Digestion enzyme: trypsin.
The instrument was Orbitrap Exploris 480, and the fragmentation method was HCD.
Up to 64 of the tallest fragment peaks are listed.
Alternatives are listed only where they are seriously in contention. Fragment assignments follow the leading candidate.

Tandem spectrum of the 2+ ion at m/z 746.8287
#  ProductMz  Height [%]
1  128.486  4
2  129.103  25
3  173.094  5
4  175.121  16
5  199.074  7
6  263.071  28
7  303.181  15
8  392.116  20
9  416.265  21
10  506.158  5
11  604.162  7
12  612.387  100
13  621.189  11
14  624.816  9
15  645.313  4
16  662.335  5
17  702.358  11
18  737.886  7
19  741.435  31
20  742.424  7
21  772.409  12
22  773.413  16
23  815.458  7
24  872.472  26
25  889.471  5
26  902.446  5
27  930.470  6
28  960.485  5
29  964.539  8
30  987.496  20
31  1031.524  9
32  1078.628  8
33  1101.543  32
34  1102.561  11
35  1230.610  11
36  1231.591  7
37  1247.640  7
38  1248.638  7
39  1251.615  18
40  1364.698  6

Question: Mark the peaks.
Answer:
mz,ion
175.121,y1
303.181,y2
416.265,y3
612.387,y5
741.435,y6
872.472,y7
987.496,y8
1101.543,y9
263.071,b2
392.116,b3
506.158,b4
621.189,b5
199.074,b2-CH4SO
604.162,b5-NH3

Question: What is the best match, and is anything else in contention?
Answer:
- M[+15.9949]DENDMEPVIQR, probability 99%

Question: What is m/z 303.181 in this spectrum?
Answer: The m/z 303.181 peak is y2, meaning the last 2 residues (QR), charge 1+.